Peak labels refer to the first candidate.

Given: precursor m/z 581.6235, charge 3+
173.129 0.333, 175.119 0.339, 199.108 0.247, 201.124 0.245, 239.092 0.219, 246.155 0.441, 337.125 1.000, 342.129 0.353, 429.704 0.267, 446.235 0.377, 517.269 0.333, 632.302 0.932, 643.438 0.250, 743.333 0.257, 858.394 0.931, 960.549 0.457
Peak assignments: 175.119: y1; 199.108: internal TP; 246.155: y2; 342.129: internal PED; 429.704: y8++; 446.235: y4; 517.269: y5; 632.302: y6; 743.333: y7-H2O; 858.394: y8
Matches: {"LGVLTNADTPEDAAEAR": 0.90}
Modified residues: none; Monoisotopic mass: 1741.8483 Da; Precursor mass error: +0.2 ppm; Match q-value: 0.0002; From protein: pyruvate, phosphate dikinase (CHLRE_17g734548v5, A0A2K3CR97); Location: 616-632; Species: Chlamydomonas reinhardtii; Neutral mass: 1741.849 Da

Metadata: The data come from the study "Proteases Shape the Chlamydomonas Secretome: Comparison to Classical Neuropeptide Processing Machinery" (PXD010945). The sample is from Chlamydomonas reinhardtii. Conditions of this sample: material: soluble secretome of mating gametes; extract: SDS-PAGE gel slice, tryptic digest. Proteolytic enzyme: trypsin. The data come from Orbitrap Fusion.